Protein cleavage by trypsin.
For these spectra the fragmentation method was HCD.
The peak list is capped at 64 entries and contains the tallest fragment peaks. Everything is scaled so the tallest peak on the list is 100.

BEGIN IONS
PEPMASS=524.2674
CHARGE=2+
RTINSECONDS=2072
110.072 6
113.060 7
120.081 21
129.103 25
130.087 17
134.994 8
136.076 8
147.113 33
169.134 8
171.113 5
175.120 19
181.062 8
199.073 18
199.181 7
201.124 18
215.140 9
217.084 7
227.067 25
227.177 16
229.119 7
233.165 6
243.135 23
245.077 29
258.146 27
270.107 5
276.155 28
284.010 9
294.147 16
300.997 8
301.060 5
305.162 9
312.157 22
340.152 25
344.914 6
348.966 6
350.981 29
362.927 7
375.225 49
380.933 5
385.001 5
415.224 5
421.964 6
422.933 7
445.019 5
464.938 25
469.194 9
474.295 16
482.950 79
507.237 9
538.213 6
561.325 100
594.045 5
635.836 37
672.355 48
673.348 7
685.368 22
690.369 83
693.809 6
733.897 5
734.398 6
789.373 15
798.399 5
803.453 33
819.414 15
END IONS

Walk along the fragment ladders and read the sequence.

With m/z 524.2674 and charge 2+, the precursor has a neutral mass of 1046.520 Da.

Start at 19.018 (water plus a proton) and follow the y series from the C-terminus:
y1 147.113: +128.095 = K
y2 276.155: +129.042 = tentatively E
y3 375.225: +99.070 = V
y4 474.295: +99.070 = V
y5 561.325: +87.030 = S
y6 690.369: +129.044 = E
y7 803.453: +113.084 = L/I
Gap between the last y ion and the whole peptide (MH+): 244.07 = perhaps D + E, or M(+15.99) + P (order unknown)

Putting the steps together: [244.07]LESVV[129.042]K. This is not a full sequence. I and L are not distinguished.

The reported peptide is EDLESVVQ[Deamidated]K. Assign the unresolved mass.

244.07 Da is ED, whose residues add up to 244.070.
129.042 Da is Q[Deamidated], whose residues add up to 129.043.
Its calculated mass is 1046.513 Da, and the precursor gives 1046.520.

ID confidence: secure, 99%
Explained peaks: {"y1": 147.113, "y2": 276.155, "y3": 375.225, "y4": 474.295, "y5": 561.325, "y6": 690.369, "y7": 803.453, "b2": 245.077, "y1-H2O": 129.103, "y1-NH3": 130.087, "y2-H2O": 258.146, "y6-H2O": 672.355, "y6-NH3": 673.348, "b2-H2O": 227.067, "b3-H2O": 340.152, "b4-H2O": 469.194, "a2": 217.084, "int DL-CO": 201.124, "int LE-CO": 215.140, "int DL": 229.119, "int LE": 243.135}